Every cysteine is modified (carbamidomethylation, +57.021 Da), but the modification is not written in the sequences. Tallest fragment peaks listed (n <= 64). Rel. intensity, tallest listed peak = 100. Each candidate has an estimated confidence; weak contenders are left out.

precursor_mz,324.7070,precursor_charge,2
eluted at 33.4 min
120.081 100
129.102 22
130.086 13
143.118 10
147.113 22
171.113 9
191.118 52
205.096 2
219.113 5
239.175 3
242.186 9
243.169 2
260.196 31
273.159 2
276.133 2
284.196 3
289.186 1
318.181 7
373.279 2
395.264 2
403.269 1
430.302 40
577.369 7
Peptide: AFGILK [70%] / AFGLLK [25%]
Observed mass: 647.399 Da
Fragment matches (first sequence): 147.113 [y1], 260.196 [y2], 373.279 [y3], 430.302 [y4], 577.369 [y5], 289.186 [y5++], 219.113 [b2], 276.133 [b3], 129.102 [y1-H2O], 130.086 [y1-NH3], 242.186 [y2-H2O], 243.169 [y2-NH3], 191.118 [a2], 143.118 [int GI-CO], 171.113 [int GI], 205.096 [int FG], 284.196 [int GIL], 318.181 [int FGI], 120.081 [Imm-F]

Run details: The sample derives from Homo sapiens. The protease here was trypsin. The spectra were recorded with HCD fragmentation.